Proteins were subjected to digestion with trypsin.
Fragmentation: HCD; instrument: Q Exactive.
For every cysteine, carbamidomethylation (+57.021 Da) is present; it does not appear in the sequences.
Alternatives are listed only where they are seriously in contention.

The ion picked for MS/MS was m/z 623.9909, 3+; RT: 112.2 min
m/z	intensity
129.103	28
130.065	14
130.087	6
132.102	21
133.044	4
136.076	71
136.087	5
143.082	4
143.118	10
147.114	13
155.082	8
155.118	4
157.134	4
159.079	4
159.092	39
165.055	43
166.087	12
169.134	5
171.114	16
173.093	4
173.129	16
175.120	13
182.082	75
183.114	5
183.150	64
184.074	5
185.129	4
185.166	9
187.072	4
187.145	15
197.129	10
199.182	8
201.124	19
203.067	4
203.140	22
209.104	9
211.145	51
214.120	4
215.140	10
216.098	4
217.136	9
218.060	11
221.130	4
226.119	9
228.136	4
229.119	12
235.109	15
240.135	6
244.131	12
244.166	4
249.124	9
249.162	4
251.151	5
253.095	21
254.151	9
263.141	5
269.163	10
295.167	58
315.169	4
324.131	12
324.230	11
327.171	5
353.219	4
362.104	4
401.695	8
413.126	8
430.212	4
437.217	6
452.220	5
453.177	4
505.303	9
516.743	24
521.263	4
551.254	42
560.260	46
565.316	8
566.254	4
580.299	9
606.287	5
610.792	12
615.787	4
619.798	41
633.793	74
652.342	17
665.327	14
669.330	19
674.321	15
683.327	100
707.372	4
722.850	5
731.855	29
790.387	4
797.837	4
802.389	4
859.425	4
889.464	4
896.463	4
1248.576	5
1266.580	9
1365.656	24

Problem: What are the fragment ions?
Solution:
182.082 y1 +Y
295.167 y2 +L
505.303 y4 +PI
253.095 b2 +HD
324.131 b3 +A
453.177 b4 +E
566.254 b5 +I
665.327 b6 +V
802.389 b7 +H
401.695 b7++
452.220 b8++ +T
516.743 b9++ +E
560.260 b10++ +S
1266.580 b11 +F
633.793 b11++
1365.656 b12 +V
683.327 b12++
731.855 b13++ +P
551.254 b10-H2O++
1248.576 b11-H2O
674.321 b12-H2O++
722.850 b13-H2O++
159.079 int(DA-CO)
169.134 int(VP-CO)
183.150 int(PI-CO)
187.072 int(DA)
197.129 int(VP)
211.145 int(PI)
235.109 int(SF)
324.230 int(PIL)
136.076 imm Y

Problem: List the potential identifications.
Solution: HDAEIVHTESFVPILY
Match confidence: confident, 99%

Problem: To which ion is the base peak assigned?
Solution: Ion: b12++. m/z: 683.327. Corresponds to the first 12 residues (HDAEIVHTESFV), charge 2+.